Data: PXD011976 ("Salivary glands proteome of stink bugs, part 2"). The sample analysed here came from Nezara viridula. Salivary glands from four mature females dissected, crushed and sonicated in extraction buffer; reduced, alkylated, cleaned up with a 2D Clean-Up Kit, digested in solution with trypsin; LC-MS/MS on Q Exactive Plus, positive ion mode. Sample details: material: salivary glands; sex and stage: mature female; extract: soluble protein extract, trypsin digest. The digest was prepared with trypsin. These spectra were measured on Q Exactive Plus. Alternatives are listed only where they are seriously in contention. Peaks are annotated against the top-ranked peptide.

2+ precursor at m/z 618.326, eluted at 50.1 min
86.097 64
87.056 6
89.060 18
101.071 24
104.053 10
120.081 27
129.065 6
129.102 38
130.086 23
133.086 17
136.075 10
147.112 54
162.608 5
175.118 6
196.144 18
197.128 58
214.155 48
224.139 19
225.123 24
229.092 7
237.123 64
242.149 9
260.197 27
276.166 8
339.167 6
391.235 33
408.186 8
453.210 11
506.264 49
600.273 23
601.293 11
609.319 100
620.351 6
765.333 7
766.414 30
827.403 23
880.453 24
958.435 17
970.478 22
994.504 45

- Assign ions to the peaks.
  147.11 y1, 260.20 y2, 391.24 y3, 506.26 y4, 766.41 y6, 880.45 y7, 994.50 y8, 242.15 b2, 129.10 y1-H2O, 130.09 y1-NH3, 224.14 b2-H2O, 225.12 b2-NH3, 339.17 b3-NH3, 453.21 b4-NH3, 600.27 b5-NH3, 827.40 b7-H2O, 958.44 b8-H2O, 101.07 a1, 214.16 a2, 609.32 prec-H2O++, 229.09 internal-NN, 86.10 Imm-L/I, 87.06 Imm-N, 104.05 Imm-M, 120.08 Imm-F

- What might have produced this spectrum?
  QLNNFLDMLK
ID confidence: 99%
Runners-up: n/a